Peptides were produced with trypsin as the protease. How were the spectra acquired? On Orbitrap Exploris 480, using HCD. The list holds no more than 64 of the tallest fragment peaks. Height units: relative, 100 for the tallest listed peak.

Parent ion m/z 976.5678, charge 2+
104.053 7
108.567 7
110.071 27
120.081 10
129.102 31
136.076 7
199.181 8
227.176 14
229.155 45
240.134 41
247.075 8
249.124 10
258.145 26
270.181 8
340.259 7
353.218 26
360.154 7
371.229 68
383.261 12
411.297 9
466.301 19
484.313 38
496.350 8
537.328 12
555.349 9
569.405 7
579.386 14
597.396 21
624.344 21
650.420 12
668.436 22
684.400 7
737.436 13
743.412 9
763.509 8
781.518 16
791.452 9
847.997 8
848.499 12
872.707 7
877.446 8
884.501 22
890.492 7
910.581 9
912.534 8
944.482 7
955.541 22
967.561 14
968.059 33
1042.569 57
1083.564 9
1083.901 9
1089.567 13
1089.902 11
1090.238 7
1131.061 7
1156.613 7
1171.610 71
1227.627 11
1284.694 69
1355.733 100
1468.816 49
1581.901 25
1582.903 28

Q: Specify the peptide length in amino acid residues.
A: Its length is 17 residues.

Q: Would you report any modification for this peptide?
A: No modification to report.

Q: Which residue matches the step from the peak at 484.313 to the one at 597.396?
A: The peaks are 113.083 apart, matching leucine or isoleucine (L/I) with residue mass 113.084.

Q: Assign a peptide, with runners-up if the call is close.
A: EKILLALESAFLSAYRK (confidence 0.99)

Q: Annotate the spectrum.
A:
- y5, 624.344
- y6, 737.436
- y7, 884.501
- y8, 955.541
- y9, 1042.569
- y10, 1171.610
- y11, 1284.694
- y12, 1355.733
- y13, 1468.816
- y14, 1581.901
- y14++, 791.452
- y15++, 847.997
- b2, 258.145
- b3, 371.229
- b4, 484.313
- b5, 597.396
- b6, 668.436
- b7, 781.518
- y1-H2O, 129.102
- b2-H2O, 240.134
- b3-H2O, 353.218
- b4-H2O, 466.301
- b5-H2O, 579.386
- b6-H2O, 650.420
- b7-H2O, 763.509
- a5, 569.405
- precursor-H2O++, 967.561
- precursor-NH3++, 968.059
- internal IL-CO, 199.181
- internal IL, 227.176
- internal ILL, 340.259
- internal ILLA, 411.297
- immonium F, 120.081
- immonium Y, 136.076
- y15++ iso1, 848.499
- y14 iso1, 1582.903

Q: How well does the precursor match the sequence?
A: Calculation gives m/z 976.5644, hence an error of +3.5 ppm.